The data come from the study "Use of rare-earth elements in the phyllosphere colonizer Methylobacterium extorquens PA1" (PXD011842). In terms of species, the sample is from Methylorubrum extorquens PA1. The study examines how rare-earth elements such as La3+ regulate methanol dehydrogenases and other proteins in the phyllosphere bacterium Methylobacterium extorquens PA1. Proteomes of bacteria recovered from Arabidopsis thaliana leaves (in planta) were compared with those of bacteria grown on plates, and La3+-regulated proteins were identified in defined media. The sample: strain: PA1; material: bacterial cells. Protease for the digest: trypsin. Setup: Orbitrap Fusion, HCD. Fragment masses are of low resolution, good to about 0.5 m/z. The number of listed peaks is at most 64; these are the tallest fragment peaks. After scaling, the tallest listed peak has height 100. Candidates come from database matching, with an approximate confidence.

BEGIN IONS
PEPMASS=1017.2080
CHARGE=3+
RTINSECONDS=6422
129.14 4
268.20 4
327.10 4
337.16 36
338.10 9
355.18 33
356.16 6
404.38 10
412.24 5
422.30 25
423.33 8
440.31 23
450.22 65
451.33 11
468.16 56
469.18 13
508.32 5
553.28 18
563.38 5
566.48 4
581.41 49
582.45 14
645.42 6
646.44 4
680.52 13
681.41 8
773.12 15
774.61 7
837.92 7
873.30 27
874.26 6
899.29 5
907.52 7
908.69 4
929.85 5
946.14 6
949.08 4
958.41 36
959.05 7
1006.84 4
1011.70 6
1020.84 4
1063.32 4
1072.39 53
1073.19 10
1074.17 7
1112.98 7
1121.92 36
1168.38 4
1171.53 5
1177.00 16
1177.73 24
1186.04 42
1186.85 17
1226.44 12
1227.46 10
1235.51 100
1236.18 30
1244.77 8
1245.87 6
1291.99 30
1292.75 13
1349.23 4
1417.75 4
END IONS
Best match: [-17.0265]-QVGSLIVQVLDGIAEKGDGGDAAVEAAVKEK
Certainty: 99%
Mods: cyclisation to pyroglutamate on the N-terminus
Formula: C132H221N35O47
Theoretical neutral mass: 3048.5979 Da
Error: +1.4 ppm
Explained intensity: 75%
Bond coverage: 16 of 30
Observed mass: 3048.602 Da
Residues whose order the peaks leave open: Q1-G3, I13-E15, K16-D18, G19-D21, A22-V24, A26-V28, K29-K31
Fragment assignments: 129.14: y1-H2O, 268.20: b3, 337.16: b4-H2O, 355.18: b4, 356.16: b4+i, 404.38: y3, 440.31: a5, 450.22: b5-H2O, 451.33: b5-H2O+i, 468.16: b5, 469.18: b5+i, 508.32: y10(2+), 553.28: a6 or y17-NH3(3+), 563.38: b6-H2O, 581.41: b6, 582.45: b6+i, 645.42: y6, 680.52: b7 or y14(2+), 773.12: y16(2+), 774.61: y7, 873.30: y18(2+) or y8, 899.29: y27(3+), 907.52: b9, 908.69: b9+i, 929.85: y19(2+), 949.08: y20-H2O(2+), 958.41: y20(2+), 1020.84: b10, 1072.39: y22(2+), 1121.92: y23(2+), 1177.00: y24-H2O(2+) or y24-NH3(2+), 1186.04: y24(2+), 1235.51: y25(2+), 1244.77: y13, 1245.87: y13+i, 1291.99: y26(2+)